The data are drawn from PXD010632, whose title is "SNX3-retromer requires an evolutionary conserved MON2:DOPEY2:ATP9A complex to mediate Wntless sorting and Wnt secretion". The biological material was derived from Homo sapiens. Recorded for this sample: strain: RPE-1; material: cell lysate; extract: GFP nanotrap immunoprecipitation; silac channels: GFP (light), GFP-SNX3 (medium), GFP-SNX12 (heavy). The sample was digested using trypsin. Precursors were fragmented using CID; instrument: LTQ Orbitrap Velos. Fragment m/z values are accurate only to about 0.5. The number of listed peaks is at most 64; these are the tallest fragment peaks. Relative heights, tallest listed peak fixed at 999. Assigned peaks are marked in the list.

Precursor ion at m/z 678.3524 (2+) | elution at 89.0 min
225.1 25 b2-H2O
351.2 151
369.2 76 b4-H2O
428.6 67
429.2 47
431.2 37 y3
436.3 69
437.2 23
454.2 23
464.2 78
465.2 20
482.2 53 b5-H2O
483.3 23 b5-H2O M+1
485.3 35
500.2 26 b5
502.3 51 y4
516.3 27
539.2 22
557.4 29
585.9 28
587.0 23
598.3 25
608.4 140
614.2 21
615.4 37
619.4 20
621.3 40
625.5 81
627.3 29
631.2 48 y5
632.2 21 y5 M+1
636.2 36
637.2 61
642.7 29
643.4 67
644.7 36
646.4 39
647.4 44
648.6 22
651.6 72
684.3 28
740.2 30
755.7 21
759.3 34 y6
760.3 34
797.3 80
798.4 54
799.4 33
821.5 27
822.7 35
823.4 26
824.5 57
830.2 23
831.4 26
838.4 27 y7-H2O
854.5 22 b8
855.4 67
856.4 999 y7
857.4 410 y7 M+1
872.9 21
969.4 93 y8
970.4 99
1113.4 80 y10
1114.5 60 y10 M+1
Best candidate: ELGSLPQEAFEK[Label:13C(6)15N(2)]
Posterior probability: 0.99
Modifications: a heavy SILAC label on K12
Formula: C54[13C]6H94N12[15N]2O21
Theoretical neutral mass: 1354.6860 Da
Mass error: +3.1 ppm
Cleavages seen: 7 of 11
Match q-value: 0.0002
From protein: Structural maintenance of chromosomes protein 3 (SMC3, Q9UQE7)
Observed mass: 1354.690 Da
Residues whose order the peaks leave open: E1-L2, G3-S4, F10-K12